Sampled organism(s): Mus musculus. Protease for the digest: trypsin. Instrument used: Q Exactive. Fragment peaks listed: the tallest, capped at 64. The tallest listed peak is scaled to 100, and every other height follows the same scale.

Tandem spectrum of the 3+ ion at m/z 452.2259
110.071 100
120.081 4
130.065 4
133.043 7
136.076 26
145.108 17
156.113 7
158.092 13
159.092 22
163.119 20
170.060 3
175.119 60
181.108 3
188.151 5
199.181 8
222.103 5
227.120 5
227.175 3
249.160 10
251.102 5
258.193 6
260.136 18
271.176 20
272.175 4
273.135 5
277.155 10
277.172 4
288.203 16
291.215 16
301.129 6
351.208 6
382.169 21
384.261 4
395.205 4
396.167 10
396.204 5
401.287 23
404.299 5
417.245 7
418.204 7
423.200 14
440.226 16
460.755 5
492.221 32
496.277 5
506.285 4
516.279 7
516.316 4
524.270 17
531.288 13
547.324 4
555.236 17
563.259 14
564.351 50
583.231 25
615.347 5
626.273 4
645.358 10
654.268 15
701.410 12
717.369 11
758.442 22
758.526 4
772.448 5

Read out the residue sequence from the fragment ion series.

Precursor at m/z 452.2259 and 3+, hence neutral mass 1353.656 Da.

y series (read from the C-terminus; start 19.018, water plus a proton):
y1 175.119: +156.101 = R
y2 288.203: +113.084 = L/I
y3 401.287: +113.084 = L/I
y4 564.351: +163.064 = Y
y5 701.410: +137.059 = H
y6 772.448: +71.038 = A
Subtracting the last y ion from MH+: 582.22 = an unread stretch

For the b series, read from the N-terminus and start from a proton (1.007):
b1 260.136: +259.129 = D with the terminal +144.10
b2 423.200: +163.064 = Y
b3 583.231: +160.031 = C(+57.02)
b4 654.268: +71.037 = A

[iTRAQ4plex]-DYC[Carbamidomethyl]AHYLIR is the matched peptide, and its calculated mass is 1353.662 Da. The masses do not tell L from I, so that choice is not read from the ladders.

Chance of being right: 99%
Peak annotations: 110.071 -> Imm-H | 133.043 -> Imm-C(cam) | 136.076 -> Imm-Y | 145.108 -> intact tag | 158.092 -> y1-NH3 | 175.119 -> y1 | 199.181 -> int. LI-CO | 227.175 -> int. LI | 249.160 -> int. YL-CO | 260.136 -> b1 | 271.176 -> y2-NH3 | 273.135 -> int. HY-CO | 277.155 -> int. YL | 288.203 -> y2 | 301.129 -> int. HY | 351.208 -> y5^2 | 384.261 -> y3-NH3 | 395.205 -> a2 | 396.167 -> b5^2 | 401.287 -> y3 | 423.200 -> b2 | 547.324 -> y4-NH3 | 555.236 -> a3 | 564.351 -> y4 | 583.231 -> b3 | 626.273 -> a4 | 654.268 -> b4 | 701.410 -> y5 | 772.448 -> y6